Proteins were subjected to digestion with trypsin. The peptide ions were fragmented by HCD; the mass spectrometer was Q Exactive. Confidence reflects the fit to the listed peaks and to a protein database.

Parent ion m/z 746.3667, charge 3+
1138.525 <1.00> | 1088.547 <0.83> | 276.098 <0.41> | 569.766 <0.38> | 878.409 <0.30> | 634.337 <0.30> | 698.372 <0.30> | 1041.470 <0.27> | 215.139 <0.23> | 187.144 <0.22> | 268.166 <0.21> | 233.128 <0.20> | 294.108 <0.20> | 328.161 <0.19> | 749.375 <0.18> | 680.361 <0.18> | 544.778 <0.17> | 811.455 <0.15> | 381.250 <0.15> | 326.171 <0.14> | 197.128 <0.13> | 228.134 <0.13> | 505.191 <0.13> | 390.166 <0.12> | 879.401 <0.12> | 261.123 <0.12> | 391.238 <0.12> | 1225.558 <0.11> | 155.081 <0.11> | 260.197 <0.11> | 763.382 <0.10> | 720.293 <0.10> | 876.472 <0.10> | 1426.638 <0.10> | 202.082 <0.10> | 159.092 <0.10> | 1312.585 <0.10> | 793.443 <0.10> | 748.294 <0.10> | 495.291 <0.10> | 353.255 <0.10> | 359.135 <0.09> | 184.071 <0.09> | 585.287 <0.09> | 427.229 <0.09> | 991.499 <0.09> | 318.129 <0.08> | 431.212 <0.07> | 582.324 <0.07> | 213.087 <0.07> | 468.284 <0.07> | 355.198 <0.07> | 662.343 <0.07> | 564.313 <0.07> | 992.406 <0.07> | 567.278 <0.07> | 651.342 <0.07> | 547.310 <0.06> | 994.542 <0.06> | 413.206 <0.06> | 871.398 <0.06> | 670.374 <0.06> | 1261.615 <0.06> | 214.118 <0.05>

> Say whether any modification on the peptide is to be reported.
The answer is no.

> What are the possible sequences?
LTESPGLINSSPYEDGWMIK
How sure: very high, 99%

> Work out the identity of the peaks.
* 155.081 = internal-PG
* 159.092 = imm W
* 184.071 = internal-NS-H2O
* 187.144 = a2
* 197.128 = b2-H2O
* 202.082 = internal-NS
* 215.139 = b2
* 228.134 = internal-IN
* 233.128 = internal-PY-CO
* 260.197 = y2
* 261.123 = internal-PY
* 268.166 = internal-PGL
* 318.129 = internal-WM
* 326.171 = b3-H2O
* 355.198 = internal-SPGL
* 359.135 = internal-DGW
* 381.250 = internal-PGLI
* 390.166 = internal-PYE
* 391.238 = y3
* 413.206 = b4-H2O
* 431.212 = b4
* 495.291 = internal-PGLIN
* 505.191 = internal-PYED
* 567.278 = b6-H2O
* 569.766 = y9++
* 582.324 = internal-PGLINS
* 585.287 = b6
* 634.337 = y5
* 670.374 = a7
* 680.361 = b7-H2O
* 698.372 = b7
* 748.294 = internal-PYEDGW
* 793.443 = b8-H2O
* 811.455 = b8
* 878.409 = y7
* 1041.470 = y8
* 1138.525 = y9
* 1225.558 = y10
* 1312.585 = y11
* 1426.638 = y12